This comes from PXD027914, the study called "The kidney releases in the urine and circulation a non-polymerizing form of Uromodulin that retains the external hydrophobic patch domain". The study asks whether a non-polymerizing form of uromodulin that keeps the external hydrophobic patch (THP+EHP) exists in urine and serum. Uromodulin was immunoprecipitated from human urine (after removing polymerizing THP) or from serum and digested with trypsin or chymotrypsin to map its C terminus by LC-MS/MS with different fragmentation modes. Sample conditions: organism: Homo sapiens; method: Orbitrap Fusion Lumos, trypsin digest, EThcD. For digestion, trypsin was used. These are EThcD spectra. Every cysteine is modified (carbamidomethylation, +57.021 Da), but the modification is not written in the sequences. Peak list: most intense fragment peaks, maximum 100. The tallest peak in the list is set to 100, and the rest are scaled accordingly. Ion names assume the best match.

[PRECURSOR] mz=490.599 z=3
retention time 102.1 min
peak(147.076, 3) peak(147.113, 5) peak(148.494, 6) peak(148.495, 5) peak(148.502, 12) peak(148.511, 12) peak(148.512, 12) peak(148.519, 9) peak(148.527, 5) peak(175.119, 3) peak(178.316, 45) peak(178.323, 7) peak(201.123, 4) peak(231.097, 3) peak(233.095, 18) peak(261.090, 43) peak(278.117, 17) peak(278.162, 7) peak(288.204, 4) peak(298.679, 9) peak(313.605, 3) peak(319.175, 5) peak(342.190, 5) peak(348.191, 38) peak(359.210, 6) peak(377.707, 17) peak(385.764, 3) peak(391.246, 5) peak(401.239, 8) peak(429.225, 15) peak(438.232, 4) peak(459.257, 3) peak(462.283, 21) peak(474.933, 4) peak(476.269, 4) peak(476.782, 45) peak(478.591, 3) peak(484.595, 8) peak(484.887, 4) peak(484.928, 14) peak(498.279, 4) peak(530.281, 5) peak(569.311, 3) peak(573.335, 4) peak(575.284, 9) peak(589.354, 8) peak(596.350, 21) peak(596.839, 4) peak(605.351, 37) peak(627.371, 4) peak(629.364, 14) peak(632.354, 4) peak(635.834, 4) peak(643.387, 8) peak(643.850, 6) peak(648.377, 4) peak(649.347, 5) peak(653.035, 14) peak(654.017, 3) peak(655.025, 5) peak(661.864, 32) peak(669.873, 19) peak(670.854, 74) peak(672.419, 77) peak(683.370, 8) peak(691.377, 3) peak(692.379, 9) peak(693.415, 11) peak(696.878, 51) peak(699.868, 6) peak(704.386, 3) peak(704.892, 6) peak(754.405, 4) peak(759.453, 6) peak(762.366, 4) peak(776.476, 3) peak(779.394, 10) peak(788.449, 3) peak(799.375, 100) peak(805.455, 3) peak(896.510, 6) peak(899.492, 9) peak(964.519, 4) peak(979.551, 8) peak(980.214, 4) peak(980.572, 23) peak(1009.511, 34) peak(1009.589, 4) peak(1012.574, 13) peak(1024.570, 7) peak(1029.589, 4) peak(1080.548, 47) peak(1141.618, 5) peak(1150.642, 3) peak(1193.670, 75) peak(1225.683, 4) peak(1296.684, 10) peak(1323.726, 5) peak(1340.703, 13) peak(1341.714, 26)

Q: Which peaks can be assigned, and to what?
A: 147.113 y1 +K | 605.351 y11++ | 669.873 y12++ +E | 278.162 z2 +FK | 391.246 z3 +L | 462.283 z4 +A | 672.419 z6 +LP | 759.453 z7 +S | 896.510 z8 +H | 1009.589 z9 +L | 1193.670 z11 +SP | 661.864 z12++ +E | 261.090 b2 +ME | 278.117 c2 +ME | 575.284 c5 +SPL | 799.375 c7 +HS | 1009.511 c9 +LP | 1080.548 c10 +A | 1340.703 c12 +LF | 670.854 c12++ | 596.350 y11-H2O++ | 596.839 y11-NH3++ | 1323.726 z12+H | 233.095 a2 | 484.595 precursor-H2O+++ | 201.123 internal-SL

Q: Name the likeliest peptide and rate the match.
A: MESPLHSLPALFK (confidence 99%)

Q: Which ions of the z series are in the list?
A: z2, z3, z4, z6, z7, z8, z9, z11 and z12.